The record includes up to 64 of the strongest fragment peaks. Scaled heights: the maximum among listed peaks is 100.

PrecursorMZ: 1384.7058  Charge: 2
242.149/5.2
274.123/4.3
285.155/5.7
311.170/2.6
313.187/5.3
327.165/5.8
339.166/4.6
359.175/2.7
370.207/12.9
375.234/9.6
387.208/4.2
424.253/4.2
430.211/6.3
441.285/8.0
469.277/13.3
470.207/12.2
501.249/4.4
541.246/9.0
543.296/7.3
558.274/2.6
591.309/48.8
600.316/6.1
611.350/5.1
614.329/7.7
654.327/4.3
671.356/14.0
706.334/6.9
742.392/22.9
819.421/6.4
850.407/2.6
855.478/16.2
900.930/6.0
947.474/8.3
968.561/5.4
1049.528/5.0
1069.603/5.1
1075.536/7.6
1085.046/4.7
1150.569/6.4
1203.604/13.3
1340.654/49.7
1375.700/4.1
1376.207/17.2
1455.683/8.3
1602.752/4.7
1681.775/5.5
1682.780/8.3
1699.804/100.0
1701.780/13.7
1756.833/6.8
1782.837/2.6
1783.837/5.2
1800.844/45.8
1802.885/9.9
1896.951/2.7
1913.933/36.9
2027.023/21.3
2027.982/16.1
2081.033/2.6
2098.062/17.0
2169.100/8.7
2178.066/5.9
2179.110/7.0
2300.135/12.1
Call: ALQGVMAALLTPFDHQQQLDSESLR
Confidence: confident, 99%
Calculated mass: 2767.3963 Da
Error: +0.3 ppm
Share of listed intensity explained: 79%
Measured neutral mass: 2767.397 Da
Residues whose order the peaks leave open: A1-Q3, S21-E22, S23-R25
What each peak is:
242.149/5.2 [int LQ]
274.123/4.3 [int MAA]
285.155/5.7 [int QGV]
311.170/2.6 [unassigned]
313.187/5.3 [b3]
327.165/5.8 [unassigned]
339.166/4.6 [unassigned]
359.175/2.7 [int GVMA]
370.207/12.9 [b4]
375.234/9.6 [y3]
387.208/4.2 [int MAAL]
424.253/4.2 [unassigned]
430.211/6.3 [unassigned]
441.285/8.0 [a5]
469.277/13.3 [b5]
470.207/12.2 [unassigned]
501.249/4.4 [unassigned]
541.246/9.0 [unassigned]
543.296/7.3 [unassigned]
558.274/2.6 [unassigned]
591.309/48.8 [y5]
600.316/6.1 [b6]
611.350/5.1 [unassigned]
614.329/7.7 [unassigned]
654.327/4.3 [b7-NH3]
671.356/14.0 [b7]
706.334/6.9 [y6]
742.392/22.9 [b8]
819.421/6.4 [y7]
850.407/2.6 [y14 2+]
855.478/16.2 [b9]
900.930/6.0 [y15 2+]
947.474/8.3 [y8]
968.561/5.4 [b10]
1049.528/5.0 [y18 2+]
1069.603/5.1 [b11]
1075.536/7.6 [y9]
1085.046/4.7 [y19 2+]
1150.569/6.4 [y20 2+]
1203.604/13.3 [y10]
1340.654/49.7 [y11]
1375.700/4.1 [parent-H2O 2+]
1376.207/17.2 [unassigned]
1455.683/8.3 [y12]
1602.752/4.7 [y13]
1681.775/5.5 [unassigned]
1682.780/8.3 [y14-NH3]
1699.804/100.0 [y14]
1701.780/13.7 [unassigned]
1756.833/6.8 [unassigned]
1782.837/2.6 [y15-H2O]
1783.837/5.2 [y15-NH3]
1800.844/45.8 [y15]
1802.885/9.9 [unassigned]
1896.951/2.7 [unassigned]
1913.933/36.9 [y16]
2027.023/21.3 [y17]
2027.982/16.1 [unassigned]
2081.033/2.6 [y18-NH3]
2098.062/17.0 [y18]
2169.100/8.7 [y19]
2178.066/5.9 [unassigned]
2179.110/7.0 [unassigned]
2300.135/12.1 [y20]

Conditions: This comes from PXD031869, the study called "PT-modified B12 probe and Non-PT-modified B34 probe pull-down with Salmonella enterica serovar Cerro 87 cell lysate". Species of origin: Salmonella enterica subsp. enterica serovar Cerro. Sample conditions: strain: Cerro 87; material: cell lysate pull-down; medium: LB; treatment: PT-modified DNA probe B12 pull-down. Enzyme used for proteolysis: trypsin. Data were collected on Q Exactive.